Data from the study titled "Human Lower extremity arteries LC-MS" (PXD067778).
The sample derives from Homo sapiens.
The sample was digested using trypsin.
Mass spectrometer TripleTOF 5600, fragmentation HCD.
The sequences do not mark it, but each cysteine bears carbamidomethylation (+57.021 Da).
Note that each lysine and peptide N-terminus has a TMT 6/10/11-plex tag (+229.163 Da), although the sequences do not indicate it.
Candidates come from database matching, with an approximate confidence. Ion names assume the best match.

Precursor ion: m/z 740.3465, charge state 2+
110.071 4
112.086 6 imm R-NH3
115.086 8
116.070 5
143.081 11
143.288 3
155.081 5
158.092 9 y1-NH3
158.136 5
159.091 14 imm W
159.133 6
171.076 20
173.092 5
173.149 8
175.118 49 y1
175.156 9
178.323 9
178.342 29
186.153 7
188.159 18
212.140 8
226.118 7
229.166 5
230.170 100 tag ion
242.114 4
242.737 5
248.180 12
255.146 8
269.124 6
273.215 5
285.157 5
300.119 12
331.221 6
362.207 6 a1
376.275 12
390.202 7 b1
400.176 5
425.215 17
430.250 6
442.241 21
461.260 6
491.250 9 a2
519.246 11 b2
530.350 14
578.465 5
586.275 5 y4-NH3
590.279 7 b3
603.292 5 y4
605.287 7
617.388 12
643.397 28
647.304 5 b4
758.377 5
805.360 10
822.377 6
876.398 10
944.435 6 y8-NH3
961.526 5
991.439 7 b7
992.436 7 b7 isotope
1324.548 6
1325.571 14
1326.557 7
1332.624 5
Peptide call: CEAGTENWQR
Est. probability: 0.99
Chemical formula: C58[13C]4H95N18[15N]O21S; Explained intensity: 37%; Bonds covered: 7 of 9; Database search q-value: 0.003; Taxon: Homo sapiens; Residues the ladder does not order: T5-E6, W8-Q9